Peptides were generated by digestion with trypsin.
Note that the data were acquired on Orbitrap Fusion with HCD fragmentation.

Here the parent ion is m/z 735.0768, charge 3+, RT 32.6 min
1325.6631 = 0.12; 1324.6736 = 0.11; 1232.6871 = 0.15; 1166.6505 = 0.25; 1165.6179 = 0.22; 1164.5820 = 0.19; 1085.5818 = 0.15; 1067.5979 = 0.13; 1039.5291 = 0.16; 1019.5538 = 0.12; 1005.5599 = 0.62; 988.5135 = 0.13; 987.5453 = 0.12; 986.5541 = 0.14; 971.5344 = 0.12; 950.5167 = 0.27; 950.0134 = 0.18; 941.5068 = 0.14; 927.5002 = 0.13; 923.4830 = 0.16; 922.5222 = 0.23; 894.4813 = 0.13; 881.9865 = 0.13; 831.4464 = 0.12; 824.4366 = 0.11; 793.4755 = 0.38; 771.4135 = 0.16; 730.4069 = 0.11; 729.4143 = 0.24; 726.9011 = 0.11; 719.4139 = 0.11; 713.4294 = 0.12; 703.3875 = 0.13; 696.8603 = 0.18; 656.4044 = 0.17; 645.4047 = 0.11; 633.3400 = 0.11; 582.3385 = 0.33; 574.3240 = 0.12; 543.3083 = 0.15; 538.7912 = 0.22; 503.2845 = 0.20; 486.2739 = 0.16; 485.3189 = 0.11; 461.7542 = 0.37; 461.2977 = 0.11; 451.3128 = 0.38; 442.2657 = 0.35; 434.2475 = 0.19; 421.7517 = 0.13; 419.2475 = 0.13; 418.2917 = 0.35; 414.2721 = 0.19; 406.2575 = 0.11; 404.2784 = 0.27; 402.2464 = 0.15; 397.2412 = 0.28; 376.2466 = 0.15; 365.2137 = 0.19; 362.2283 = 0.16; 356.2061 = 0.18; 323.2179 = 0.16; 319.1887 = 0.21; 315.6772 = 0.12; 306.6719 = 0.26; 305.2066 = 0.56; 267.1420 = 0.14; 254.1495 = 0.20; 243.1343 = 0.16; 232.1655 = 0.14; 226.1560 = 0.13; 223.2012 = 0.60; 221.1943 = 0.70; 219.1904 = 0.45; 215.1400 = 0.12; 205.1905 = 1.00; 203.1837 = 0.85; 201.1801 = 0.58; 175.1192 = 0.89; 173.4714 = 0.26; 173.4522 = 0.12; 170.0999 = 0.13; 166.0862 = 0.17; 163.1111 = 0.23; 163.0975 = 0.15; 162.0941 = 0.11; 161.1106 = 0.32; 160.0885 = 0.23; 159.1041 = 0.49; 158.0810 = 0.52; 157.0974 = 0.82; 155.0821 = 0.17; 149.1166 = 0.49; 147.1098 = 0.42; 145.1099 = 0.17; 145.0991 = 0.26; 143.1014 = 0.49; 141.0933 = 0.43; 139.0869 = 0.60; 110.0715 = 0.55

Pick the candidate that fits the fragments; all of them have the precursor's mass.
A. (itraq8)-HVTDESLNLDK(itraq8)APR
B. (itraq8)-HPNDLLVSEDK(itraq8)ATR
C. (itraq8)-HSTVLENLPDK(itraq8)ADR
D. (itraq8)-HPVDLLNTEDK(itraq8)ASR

Choose C, (itraq8)-HSTVLENLPDK(itraq8)ADR. Matching the b and y ions to the spectrum gives 2 for A, 2 for B, 15 for C and 3 for D.

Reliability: firm
Fragment assignments: imm H at 110.0715, y1+ at 175.1192, b3-H2O++ at 306.6719, b3++ at 315.6772, b4-H2O++ at 356.2061, b4++ at 365.2137, y4++ at 397.2412, a1+ at 414.2721, b5++ at 421.7517, b1+ at 442.2657, b6++ at 486.2739, y6++ at 503.2845, b7++ at 543.3083, b10-H2O++ at 696.8603, b4+ at 729.4143, y4+ at 793.4755, internal PDK(itraq8)AD at 831.4464, b6+ at 971.5344, y6-H2O+ at 987.5453, y6-NH3+ at 988.5135, y6+ at 1005.5599, b7-H2O+ at 1067.5979, b7+ at 1085.5818, y8+ at 1232.6871